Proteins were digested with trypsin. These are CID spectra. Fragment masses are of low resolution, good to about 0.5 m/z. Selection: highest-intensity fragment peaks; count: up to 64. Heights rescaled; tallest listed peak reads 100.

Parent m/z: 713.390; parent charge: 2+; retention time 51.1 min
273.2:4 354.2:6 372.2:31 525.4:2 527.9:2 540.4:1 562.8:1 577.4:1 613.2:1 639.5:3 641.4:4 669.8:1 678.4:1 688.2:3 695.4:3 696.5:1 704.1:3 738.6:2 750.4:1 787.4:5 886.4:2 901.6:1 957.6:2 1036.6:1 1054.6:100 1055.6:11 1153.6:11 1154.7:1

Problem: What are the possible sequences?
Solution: SGKVPAVVYGYGTK
Chance of being right: 99%
Lower-ranked matches: none

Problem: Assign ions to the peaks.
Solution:
273.2: b3
354.2: b4-H2O
372.2: b4
525.4: y5
639.5: b7
641.4: y12²⁺
688.2: y6
738.6: b8
787.4: y7
886.4: y8
901.6: b9
957.6: y9
1054.6: y10
1055.6: y10 iso1
1153.6: y11
1154.7: y11 iso1

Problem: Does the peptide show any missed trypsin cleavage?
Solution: Missed sites: 1, after K3.